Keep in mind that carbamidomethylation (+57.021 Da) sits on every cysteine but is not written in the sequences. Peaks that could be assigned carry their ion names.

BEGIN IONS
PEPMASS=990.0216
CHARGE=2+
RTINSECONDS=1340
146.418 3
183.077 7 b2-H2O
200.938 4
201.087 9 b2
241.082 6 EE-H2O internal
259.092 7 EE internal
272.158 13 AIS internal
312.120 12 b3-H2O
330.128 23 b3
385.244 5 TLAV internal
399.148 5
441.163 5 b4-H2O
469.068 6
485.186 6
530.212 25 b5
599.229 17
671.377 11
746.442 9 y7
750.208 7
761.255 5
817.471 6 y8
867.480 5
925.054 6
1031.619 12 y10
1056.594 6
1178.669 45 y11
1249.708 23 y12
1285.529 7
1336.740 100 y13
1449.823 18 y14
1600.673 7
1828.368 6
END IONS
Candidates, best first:
- EAEEAISAFTLAVQTALSK (near certain)
Modifications: none
Molecular formula: C87H143N21O31
Calculated mass: 1978.0259 Da
Matched intensity: 76%
Cleavages seen: 9 of 18
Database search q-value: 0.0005
Protein: DNA-binding protein HU (EGW01_05650, A0A2T6W2C3)
Location: 21-39
Order not fixed by the main ion series: E1-A2, E4-A5, T10-L11, V13-K19

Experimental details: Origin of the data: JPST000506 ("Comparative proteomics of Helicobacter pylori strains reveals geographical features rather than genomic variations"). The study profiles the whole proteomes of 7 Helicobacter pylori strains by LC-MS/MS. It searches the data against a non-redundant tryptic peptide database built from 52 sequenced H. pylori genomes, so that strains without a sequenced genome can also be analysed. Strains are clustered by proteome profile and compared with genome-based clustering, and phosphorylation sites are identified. Sample conditions: organism: Helicobacter pylori. Digestion was done with trypsin.